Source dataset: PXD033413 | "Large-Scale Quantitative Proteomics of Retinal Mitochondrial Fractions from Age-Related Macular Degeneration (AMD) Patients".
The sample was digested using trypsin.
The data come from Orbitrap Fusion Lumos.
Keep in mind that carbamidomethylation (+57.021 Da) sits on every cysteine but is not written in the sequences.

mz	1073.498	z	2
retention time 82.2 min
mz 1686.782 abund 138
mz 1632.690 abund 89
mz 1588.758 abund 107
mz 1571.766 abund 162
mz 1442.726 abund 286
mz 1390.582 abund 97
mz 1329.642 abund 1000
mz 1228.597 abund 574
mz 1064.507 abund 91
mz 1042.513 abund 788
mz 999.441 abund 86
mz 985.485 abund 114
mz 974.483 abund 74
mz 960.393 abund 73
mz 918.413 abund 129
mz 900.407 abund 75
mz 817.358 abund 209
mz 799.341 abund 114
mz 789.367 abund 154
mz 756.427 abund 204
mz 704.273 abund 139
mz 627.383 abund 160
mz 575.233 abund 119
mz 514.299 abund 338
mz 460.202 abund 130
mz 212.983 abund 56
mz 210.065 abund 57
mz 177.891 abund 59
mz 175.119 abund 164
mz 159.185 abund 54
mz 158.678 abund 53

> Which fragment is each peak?
175.12 y1 | 514.30 y4 | 627.38 y5 | 756.43 y6 | 985.49 y8 | 1042.51 y9 | 1228.60 y10 | 1329.64 y11 | 1442.73 y12 | 1571.77 y13 | 1686.78 y14 | 460.20 b4 | 575.23 b5 | 704.27 b6 | 817.36 b7 | 918.41 b8 | 1390.58 b12 | 1632.69 b14 | 799.34 b7-H2O | 789.37 a7 | 1064.51 precursor-H2O^2+

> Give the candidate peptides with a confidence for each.
KTDDDEITWGNDELPIER
Match confidence: confident

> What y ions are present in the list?
y1, y4, y5, y6, y8, y9, y10, y11, y12, y13 and y14.

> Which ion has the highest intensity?
That peak, m/z 1329.642, is y11: the last 11 residues (TWGNDELPIER), charge 1+.

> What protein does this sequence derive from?
Tyrosine-protein phosphatase non-receptor type 13 (PTPN13, Q12923), residues 2143 to 2160.